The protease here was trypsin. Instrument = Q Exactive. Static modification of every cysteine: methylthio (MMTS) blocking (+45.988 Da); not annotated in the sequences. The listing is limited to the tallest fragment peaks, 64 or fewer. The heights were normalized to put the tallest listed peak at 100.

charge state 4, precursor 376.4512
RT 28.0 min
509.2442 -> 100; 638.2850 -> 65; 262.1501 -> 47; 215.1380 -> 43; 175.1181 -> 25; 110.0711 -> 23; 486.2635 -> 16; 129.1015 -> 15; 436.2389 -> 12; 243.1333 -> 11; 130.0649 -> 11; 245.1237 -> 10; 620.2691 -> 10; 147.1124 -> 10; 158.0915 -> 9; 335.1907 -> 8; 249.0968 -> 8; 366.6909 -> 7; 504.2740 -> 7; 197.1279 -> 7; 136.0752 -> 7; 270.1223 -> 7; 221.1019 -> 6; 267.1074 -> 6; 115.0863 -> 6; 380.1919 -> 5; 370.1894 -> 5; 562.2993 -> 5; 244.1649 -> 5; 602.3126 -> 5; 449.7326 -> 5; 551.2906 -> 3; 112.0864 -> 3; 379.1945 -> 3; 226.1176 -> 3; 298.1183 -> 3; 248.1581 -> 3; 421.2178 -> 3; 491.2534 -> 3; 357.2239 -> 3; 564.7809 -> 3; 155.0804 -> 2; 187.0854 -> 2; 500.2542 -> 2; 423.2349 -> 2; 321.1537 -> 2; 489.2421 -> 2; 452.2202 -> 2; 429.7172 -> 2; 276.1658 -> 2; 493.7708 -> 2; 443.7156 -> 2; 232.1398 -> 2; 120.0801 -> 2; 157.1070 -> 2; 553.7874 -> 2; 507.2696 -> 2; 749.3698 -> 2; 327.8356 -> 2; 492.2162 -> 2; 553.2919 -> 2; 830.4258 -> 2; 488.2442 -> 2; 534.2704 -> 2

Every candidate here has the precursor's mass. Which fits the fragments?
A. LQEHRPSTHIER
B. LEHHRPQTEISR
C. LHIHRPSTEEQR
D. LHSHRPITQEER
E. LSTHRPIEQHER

Candidate B: LEHHRPQTEISR.

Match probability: 99%
Fragment ions: [(110.07, "immonium H"), (112.09, "immonium R-NH3"), (157.11, "y1-H2O"), (158.09, "y1-NH3"), (175.12, "y1"), (215.14, "a2"), (243.13, "b2"), (245.12, "y2-NH3"), (262.15, "y2"), (357.22, "y3-H2O"), (380.19, "b3"), (449.73, "b7++"), (486.26, "y4-H2O"), (491.25, "b8-H2O++"), (493.77, "y8++"), (500.25, "b8++"), (504.27, "y4"), (553.29, "y9-H2O++"), (553.79, "y9-NH3++"), (562.30, "y9++"), (564.78, "b9++"), (830.43, "y7")]